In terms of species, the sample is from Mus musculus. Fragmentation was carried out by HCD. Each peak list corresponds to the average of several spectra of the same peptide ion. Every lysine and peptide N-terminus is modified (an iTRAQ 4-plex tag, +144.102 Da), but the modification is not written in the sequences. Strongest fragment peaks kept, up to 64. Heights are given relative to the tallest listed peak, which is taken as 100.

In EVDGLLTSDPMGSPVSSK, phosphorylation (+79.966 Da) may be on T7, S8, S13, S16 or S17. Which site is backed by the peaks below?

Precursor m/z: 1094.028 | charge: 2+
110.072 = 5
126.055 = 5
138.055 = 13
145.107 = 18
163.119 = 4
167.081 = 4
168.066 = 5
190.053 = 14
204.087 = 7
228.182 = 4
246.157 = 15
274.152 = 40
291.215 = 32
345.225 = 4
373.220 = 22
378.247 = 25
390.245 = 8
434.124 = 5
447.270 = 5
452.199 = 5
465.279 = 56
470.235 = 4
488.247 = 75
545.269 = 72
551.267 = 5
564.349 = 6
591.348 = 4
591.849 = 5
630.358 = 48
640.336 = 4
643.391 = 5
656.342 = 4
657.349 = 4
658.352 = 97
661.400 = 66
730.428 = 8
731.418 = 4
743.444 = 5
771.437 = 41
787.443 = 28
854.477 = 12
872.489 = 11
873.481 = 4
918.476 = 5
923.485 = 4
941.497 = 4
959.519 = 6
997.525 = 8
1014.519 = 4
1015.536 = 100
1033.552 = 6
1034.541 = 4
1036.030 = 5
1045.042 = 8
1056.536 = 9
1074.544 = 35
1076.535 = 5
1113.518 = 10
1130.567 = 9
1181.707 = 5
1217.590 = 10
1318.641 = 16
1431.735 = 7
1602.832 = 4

Ion evidence (y3 at 465.279, y4 at 564.349 and y5 at 661.400) fits S13, not S16. y2 at 378.247, y3 at 465.279 and y5 at 661.400: consistent with S13, not with S17. Compatible with b8 at 959.519, b9 at 1074.544 and y9 at 1113.518: S13. Not compatible: S8. The peptide is EVDGLLTSDPMGS[+79.9663]PVSSK, with the modification on S13.

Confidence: 0.99
Peak assignments:
291.215	y1
378.247	y2
465.279	y3
564.349	y4
661.400	y5
1113.518	y9
274.152	b1
373.220	b2
488.247	b3
545.269	b4
658.352	b5
771.437	b6
872.489	b7
959.519	b8
1074.544	b9
447.270	y3-H2O
643.391	y5-H2O
730.428	y6-H3PO4
787.443	y7-H3PO4
918.476	y8-H3PO4
1015.536	y9-H3PO4
1130.567	y10-H3PO4
1217.590	y11-H3PO4
1318.641	y12-H3PO4
1431.735	y13-H3PO4
470.235	b3-H2O
640.336	b5-H2O
854.477	b7-H2O
1056.536	b9-H2O
246.157	a1
345.225	a2
630.358	a5
743.444	a6
1045.042	p-H3PO4++
145.107	tag ion
873.481	b7 isotope